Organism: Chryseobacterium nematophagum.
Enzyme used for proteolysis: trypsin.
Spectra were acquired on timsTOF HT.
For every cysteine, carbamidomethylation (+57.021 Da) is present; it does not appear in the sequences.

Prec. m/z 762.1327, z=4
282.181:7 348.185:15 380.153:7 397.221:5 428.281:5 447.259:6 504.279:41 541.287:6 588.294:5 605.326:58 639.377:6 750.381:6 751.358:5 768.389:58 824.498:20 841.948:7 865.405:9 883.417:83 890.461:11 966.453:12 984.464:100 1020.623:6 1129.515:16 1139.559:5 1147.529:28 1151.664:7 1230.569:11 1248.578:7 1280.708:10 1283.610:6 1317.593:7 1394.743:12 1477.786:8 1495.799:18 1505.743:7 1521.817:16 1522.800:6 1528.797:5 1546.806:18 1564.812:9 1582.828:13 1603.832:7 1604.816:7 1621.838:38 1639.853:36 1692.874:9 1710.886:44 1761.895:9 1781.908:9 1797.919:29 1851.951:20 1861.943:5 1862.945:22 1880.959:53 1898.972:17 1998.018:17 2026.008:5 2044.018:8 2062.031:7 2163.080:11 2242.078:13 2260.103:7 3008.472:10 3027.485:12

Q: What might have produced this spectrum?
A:
  VTVKPNGKPVMENTSGASTYTDYTGVNSK: 0.99

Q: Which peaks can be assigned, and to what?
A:
348.19: y3
447.26: y4
504.28: y5
605.33: y6
768.39: y7
883.42: y8
984.46: y9
1147.53: y10
1248.58: y11
824.50: b8
1020.62: b10
1151.66: b11
1280.71: b12
1394.74: b13
1495.80: b14
1582.83: b15
1639.85: b16
1710.89: b17
1797.92: b18
1898.97: b19
2062.03: b20
2163.08: b21
1139.56: b22++
588.29: y6-NH3
750.38: y7-H2O
751.36: y7-NH3
865.41: y8-H2O
966.45: y9-H2O
1129.52: y10-H2O
1230.57: y11-H2O
1317.59: y12-H2O
282.18: b3-H2O
1477.79: b14-H2O
1564.81: b15-H2O
1621.84: b16-H2O
1692.87: b17-H2O
890.46: b18-H2O++
1880.96: b19-H2O
2044.02: b20-H2O
2260.10: b22-H2O
397.22: int(KPNG)

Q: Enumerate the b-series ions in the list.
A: b8, b10, b11, b12, b13, b14, b15, b16, b17, b18, b19, b20, b21 and b22.

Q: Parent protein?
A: T9SS C-terminal target domain-containing protein (D1631_17415, A0A3M7TKL3), residues 1285 to 1313 (not unique: other genes encoding it, 1).